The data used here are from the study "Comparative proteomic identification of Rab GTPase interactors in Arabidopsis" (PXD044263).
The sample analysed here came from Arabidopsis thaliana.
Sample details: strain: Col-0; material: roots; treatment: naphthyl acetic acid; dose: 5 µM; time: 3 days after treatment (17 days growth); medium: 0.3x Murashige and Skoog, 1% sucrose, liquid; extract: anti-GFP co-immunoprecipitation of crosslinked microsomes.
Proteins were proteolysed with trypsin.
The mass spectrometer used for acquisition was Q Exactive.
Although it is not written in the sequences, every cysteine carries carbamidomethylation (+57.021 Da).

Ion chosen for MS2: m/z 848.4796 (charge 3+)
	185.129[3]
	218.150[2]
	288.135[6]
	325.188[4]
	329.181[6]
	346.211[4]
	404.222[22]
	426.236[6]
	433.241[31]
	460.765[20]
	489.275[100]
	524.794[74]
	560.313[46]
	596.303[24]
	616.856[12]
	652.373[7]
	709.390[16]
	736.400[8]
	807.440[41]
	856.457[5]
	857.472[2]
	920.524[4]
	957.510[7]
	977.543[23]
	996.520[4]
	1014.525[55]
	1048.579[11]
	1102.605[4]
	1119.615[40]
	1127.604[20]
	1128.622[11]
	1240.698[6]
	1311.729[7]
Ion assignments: y(2) +AK 218.15, y(3) +Q 346.21, y(4) +S 433.24, y(5) +Y 596.30, y(6) +L 709.39, y(7) +F 856.46, y(8) +T 957.51, y(9) +G 1014.53, y(10) +L 1127.60, y(11) +I 1240.70, y(12) +A 1311.73, b(4) 426.24, b(7) +PVN 736.40, b(8) +A 807.44, b(9) +L 920.52, b(10) +G 977.54, b(11) +A 1048.58, b(12) +A 1119.62, y(3)-17 329.18, y(9)-18 996.52, internal-AL 185.13, internal-PVQ 325.19
Putative peptide: TPVQPVNALGAAIAILGTFLYSQAK (prob. 0.70) or PTVQPVNALGAAIAILGTFLYSQAK (prob. 0.30)
Observed mass: 2542.417 Da